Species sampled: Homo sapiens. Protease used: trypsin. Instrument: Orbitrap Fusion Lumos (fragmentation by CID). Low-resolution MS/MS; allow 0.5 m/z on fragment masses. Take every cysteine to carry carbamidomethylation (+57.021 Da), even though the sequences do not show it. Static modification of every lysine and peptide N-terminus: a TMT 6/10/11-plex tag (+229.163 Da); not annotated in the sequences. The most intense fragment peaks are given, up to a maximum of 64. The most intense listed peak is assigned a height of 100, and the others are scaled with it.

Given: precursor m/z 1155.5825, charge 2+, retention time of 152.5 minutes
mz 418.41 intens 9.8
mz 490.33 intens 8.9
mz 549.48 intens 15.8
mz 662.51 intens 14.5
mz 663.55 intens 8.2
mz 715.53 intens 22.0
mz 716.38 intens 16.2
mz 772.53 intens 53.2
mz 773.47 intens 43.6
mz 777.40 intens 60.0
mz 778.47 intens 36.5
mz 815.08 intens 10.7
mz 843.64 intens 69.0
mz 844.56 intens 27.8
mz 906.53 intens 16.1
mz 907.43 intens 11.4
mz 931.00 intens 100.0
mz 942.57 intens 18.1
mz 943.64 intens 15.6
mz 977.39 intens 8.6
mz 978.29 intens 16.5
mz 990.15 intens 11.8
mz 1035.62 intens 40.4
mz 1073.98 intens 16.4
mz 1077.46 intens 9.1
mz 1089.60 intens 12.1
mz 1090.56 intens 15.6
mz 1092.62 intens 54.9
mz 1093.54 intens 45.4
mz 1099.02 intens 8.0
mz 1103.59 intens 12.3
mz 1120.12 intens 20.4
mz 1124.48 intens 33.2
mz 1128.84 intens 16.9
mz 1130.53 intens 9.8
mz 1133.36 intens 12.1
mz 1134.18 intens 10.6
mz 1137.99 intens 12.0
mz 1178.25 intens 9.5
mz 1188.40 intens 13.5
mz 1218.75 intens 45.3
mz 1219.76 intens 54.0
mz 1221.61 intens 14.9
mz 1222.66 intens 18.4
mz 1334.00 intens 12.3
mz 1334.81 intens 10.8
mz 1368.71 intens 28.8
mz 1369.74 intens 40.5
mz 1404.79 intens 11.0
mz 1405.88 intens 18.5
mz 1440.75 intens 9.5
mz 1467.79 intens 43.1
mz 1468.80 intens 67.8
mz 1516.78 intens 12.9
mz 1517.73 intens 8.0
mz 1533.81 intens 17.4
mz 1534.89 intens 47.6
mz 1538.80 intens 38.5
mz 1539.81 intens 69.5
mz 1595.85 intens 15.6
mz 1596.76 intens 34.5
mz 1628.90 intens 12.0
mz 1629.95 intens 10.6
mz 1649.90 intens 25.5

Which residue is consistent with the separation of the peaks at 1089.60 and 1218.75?
Between the peaks lies a gap of 129.15, matching glutamate (E), for which the residue mass is 129.04.

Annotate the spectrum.
y2: 490.33
y4: 715.53
y5: 772.53
y6: 843.64
y7: 942.57
y8: 1089.60
y9: 1218.75
y11: 1404.79
y12: 1533.81
b2: 418.41
b3: 549.48
b4: 662.51
b5: 777.40
b6: 906.53
b8: 1092.62
b9: 1221.61
b10: 1368.71
b11: 1467.79
b12: 1538.80
b13: 1595.85
b4 iso1: 663.55
b5 iso1: 778.47
y6 iso1: 844.56
b6 iso1: 907.43
b8 iso1: 1093.54

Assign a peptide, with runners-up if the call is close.
GMMIDEADEFVAGPQNK, 99%

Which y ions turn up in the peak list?
y2, y4, y5, y6, y7, y8, y9, y11 and y12.

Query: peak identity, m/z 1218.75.
The peak at m/z 1218.75 belongs to y9, i.e. the last 9 residues (EFVAGPQNK), charge 1+.

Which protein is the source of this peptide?
Integrator complex subunit 6-like (INTS6L, Q5JSJ4), residues 592 to 608; the same sequence is also encoded elsewhere (other genes: 1).

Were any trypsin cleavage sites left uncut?
None.